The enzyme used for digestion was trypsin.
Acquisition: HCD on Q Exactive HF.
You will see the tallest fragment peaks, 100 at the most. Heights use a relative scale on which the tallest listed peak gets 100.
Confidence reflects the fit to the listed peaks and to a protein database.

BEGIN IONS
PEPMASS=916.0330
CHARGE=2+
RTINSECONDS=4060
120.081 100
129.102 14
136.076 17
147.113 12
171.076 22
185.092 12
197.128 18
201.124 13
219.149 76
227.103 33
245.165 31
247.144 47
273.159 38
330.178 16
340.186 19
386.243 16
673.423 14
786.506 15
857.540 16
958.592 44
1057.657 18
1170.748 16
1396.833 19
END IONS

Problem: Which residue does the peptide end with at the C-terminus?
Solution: K (lysine).

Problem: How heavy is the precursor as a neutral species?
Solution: 1830.051 Da, found by subtracting 1.00728 from the m/z and multiplying the difference by 2.

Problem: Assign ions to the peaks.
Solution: 147.113 y1 +K | 673.423 y7 | 786.506 y8 +L | 857.540 y9 +A | 958.592 y10 +T | 1057.657 y11 +V | 1170.748 y12 +I | 1396.833 y14 +PE | 247.144 b2 +FV | 129.102 y1-H2O | 330.178 b3-H2O | 219.149 a2 | 185.092 internal SP | 201.124 internal VT | 227.103 internal PE | 340.186 internal PEI | 120.081 imm. F

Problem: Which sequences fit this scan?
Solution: {"FVTSPEIVTALAIAGTLK": 0.99}

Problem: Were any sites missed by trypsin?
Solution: Missed sites: 0.

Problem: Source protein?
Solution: Aconitate hydratase, mitochondrial (Aco2, Q99KI0), residues 489 to 506.

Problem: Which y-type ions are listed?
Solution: y1, y7, y8, y9, y10, y11, y12 and y14.

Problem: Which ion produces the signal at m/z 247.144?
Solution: What appears at m/z 247.144 is b2, namely the first 2 residues (FV), charge 1+.